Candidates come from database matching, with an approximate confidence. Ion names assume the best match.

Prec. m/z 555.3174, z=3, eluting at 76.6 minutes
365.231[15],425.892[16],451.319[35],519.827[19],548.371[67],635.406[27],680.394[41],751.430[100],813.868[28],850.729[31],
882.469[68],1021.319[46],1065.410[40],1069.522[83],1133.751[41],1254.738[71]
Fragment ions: 451.319 = y1 | 548.371 = y2 | 635.406 = y3 | 680.394 = b3 | 751.430 = b4 | 882.469 = b5
Leading candidate: (+304.21)-DFLAMFSPK(+304.21)
How sure: almost certain, 99%
Chemical formula: C66[13C]14H124N12[15N]4O19S
Calculated monoisotopic mass: 1662.9300 Da
Precursor error: +0.2 ppm
Bond coverage: 6 of 8
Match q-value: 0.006
Organism: Homo sapiens

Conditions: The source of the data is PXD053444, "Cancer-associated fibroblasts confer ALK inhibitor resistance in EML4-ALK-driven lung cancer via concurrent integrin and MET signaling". The biological source of the sample is Homo sapiens. Sample details: run type: fraction series; extract: whole proteome (no phospho-enrichment); tmt channels: vehicle (DMSO) or ALK inhibitor (AL1), monoculture or coculture with fibroblasts, 4 replicates each; fraction: 07. Protease for the digest: trypsin. MS instrument: Q Exactive.